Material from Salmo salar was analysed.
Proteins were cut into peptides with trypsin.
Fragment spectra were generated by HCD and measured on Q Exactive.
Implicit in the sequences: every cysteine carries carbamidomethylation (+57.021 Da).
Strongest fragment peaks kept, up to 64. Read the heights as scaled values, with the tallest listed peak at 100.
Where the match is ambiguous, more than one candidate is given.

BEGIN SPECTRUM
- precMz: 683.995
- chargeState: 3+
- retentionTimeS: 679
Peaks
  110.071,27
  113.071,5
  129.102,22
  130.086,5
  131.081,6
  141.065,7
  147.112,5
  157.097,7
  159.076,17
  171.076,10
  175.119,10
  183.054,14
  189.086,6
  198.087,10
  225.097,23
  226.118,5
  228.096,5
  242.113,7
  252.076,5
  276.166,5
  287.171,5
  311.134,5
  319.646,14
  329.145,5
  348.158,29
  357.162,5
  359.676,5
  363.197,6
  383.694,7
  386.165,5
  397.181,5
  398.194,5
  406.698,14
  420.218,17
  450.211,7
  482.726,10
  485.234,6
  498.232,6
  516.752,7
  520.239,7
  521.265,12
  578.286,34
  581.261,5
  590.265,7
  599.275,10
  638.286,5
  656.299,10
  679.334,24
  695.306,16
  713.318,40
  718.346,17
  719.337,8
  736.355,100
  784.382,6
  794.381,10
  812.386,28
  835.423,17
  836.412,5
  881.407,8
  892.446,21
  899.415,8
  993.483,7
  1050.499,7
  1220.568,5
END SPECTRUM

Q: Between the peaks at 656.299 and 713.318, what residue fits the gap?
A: The separation is 57.019, consistent with glycine (G) at residue mass 57.021.

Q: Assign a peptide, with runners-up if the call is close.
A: HSATTGTGVSTGTGVGTGTGSTR
Posterior probability: 0.98

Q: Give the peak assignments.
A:
175.119: y1
276.166: y2
363.197: y3
420.218: y4
521.265: y5
578.286: y6
679.334: y7
736.355: y8
835.423: y9
892.446: y10
993.483: y11
225.097: b2
397.181: b4
498.232: b5
656.299: b7
713.318: b8
357.162: b8^2
812.386: b9
406.698: b9^2
899.415: b10
450.211: b10^2
718.346: y8-H2O
359.676: y8-H2O^2
516.752: y12-H2O^2
638.286: b7-H2O
319.646: b7-H2O^2
695.306: b8-H2O
348.158: b8-H2O^2
794.381: b9-H2O
881.407: b10-H2O
520.239: b12-H2O^2
599.275: b14-H2O^2
129.102: internal GV-CO
131.081: internal SA-CO
141.065: internal SA-H2O
157.097: internal GV
159.076: internal SA
171.076: internal ST-H2O
189.086: internal ST
110.071: imm(H)

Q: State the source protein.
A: Fibronectin (LOC106593628, A0ABM3D587), residues 271 to 293 (not unique: other genes encoding it, 1).

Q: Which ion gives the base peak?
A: Assignment for m/z 736.355: y8, i.e. the last 8 residues (GTGTGSTR), charge 1+.

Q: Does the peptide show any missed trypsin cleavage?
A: None were missed.